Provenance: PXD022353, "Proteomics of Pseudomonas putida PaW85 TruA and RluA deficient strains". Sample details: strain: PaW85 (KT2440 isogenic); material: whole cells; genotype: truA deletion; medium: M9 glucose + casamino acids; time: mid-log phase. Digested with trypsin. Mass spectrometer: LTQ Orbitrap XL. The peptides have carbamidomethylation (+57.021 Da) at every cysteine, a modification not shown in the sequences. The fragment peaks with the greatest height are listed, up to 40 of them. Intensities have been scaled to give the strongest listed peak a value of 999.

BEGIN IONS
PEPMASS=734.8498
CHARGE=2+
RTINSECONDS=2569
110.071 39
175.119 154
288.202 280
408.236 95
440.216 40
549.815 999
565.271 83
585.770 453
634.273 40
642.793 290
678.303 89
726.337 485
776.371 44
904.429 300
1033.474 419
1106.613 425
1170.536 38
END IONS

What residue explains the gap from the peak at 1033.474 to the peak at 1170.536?
They sit 137.062 apart, and that matches histidine (H) (residue mass 137.059).

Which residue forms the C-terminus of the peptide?
That is arginine (R).

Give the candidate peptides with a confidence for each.
LANHEQQCAELR, firm

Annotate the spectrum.
175.119 → y1
288.202 → y2
776.371 → y6
904.429 → y7
1033.474 → y8
1170.536 → y9
585.770 → y9++
642.793 → y10++
678.303 → y11++
565.271 → b5
634.273 → y10-NH3++
726.337 → precursor-NH3++
110.071 → imm(H)

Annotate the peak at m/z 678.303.
The m/z 678.303 peak is y11++, meaning the last 11 residues (ANHEQQCAELR), charge 2+.

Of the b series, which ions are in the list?
b5.

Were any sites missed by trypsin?
Zero.